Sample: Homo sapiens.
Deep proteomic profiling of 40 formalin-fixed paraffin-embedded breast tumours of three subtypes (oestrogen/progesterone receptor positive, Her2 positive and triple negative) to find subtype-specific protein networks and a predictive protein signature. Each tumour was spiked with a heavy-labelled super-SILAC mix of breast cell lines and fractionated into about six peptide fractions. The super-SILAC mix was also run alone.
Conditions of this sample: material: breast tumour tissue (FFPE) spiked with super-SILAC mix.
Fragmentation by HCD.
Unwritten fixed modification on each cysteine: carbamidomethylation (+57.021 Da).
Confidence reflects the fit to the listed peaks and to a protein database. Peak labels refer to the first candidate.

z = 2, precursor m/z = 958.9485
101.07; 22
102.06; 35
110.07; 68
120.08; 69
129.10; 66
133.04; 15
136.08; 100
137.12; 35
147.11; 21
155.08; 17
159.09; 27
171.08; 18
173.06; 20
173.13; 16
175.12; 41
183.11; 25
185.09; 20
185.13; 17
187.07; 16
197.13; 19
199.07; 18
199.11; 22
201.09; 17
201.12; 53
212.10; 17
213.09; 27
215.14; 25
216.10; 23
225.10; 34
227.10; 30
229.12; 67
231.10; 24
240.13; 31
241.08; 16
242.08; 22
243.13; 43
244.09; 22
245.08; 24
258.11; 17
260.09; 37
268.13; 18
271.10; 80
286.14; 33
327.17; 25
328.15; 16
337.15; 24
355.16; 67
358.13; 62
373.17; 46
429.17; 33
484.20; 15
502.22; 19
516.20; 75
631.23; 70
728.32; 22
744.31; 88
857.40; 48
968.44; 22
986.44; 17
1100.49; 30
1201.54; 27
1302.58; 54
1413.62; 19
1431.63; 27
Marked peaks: 102.06 imm(E), 110.07 imm(H), 173.06 DG internal, 201.12 a2, 213.09 ET-H2O internal, 215.14 LE-CO internal, 216.10 TN internal, 225.10 SH internal, 229.12 b2, 231.10 ET internal, 242.08 DGS-H2O internal, 243.13 LE internal, 244.09 NE internal, 260.09 DGS internal, 268.13 b3-H2O, 271.10 y2, 286.14 b3, 355.16 b4-H2O, 358.13 y3, 373.17 b4, 429.17 y4, 516.20 y5, 631.23 y6, 744.31 y7, 857.40 y8, 968.44 y9-H2O, 986.44 y9, 1100.49 y10, 1201.54 y11, 1302.58 y12, 1413.62 y13-H2O, 1431.63 y13
Ranking:
  LDGSLETTNEILDSASHD	almost certain, 99%
Mass error: +9.3 ppm
Explained intensity: 61%
Source protein: WD repeat domain phosphoinositide-interacting protein 2 (WIPI2, Q9Y4P8)
Residues: 375-392
Order not shown by the fragments: L1-D2, H17-D18